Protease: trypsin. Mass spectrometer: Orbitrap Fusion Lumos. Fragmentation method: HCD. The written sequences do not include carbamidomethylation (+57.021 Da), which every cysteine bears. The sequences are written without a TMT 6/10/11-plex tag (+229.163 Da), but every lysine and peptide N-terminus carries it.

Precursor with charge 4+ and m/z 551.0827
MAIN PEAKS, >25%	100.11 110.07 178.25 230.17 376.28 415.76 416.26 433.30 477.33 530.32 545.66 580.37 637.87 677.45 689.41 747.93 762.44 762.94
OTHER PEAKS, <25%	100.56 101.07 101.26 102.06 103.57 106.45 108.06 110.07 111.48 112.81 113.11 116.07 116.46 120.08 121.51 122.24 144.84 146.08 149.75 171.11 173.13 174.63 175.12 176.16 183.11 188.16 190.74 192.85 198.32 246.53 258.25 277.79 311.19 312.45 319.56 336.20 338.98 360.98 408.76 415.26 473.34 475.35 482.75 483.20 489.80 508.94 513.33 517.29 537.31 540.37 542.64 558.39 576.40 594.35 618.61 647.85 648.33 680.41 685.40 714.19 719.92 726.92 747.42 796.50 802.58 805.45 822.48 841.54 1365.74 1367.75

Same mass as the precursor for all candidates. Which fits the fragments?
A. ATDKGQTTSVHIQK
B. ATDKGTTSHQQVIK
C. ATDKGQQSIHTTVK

C, i.e. ATDKGQQSIHTTVK. How many b and y ions does each candidate match? 3 for A, 2 for B and 10 for C.

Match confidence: 0.99
Identified fragments:
tag ion	230.17
b10++	762.94
y1	376.28
b8++	637.87
b6++	530.32
y4	677.45
b9-H2O++	685.40
y2	475.35
y3	576.40
b7++	594.35
y5-H2O	796.50
b3	517.29
y3-H2O	558.39
b11+++	542.64
Imm-H	110.07
Imm-Q	101.07